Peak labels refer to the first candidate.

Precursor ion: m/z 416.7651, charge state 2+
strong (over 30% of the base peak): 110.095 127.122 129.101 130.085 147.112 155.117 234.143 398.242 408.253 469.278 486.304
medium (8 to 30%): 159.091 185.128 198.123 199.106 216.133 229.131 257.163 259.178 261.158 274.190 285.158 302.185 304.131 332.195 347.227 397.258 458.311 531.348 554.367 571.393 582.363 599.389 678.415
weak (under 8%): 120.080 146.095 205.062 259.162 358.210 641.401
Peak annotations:
y1 +K	147.112
y2 +S	234.143
y3 +L	347.227
y5 +LA	531.348
y6 +F	678.415
b1 +(+26)-K	155.117
b2 +F	302.185
b4 +LA	486.304
b5 +L	599.389
y1-H2O	129.101
y1-NH3	130.085
y2-H2O	216.133
b2-NH3	285.158
b3-H2O	397.258
b3-NH3	398.242
b4-NH3	469.278
b5-NH3	582.363
a1	127.122
a2	274.190
a4	458.311
a5	571.393
p-NH3^2+	408.253
LA internal	185.128
FL internal	261.158
FLA internal	332.195
imm(F)	120.080
Peptide candidates:
- (+26)-KFLALSK (0.90)
PTMs: an acetaldehyde adduct on the N-terminus | Theoretical neutral mass: 831.5218 Da | Precursor mass error: -7.4 ppm | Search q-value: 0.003 | Species: Flavobacterium johnsoniae | Residues whose order the peaks leave open: L3-A4

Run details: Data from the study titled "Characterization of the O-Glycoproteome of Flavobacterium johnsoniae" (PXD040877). The sample is from Flavobacterium johnsoniae UW101. Conditions of this sample: strain: UW101; material: soluble fraction; extract: SDS-PAGE gel bands, trypsin digest. Proteins were subjected to digestion with trypsin. Spectra were acquired on Orbitrap Fusion Lumos.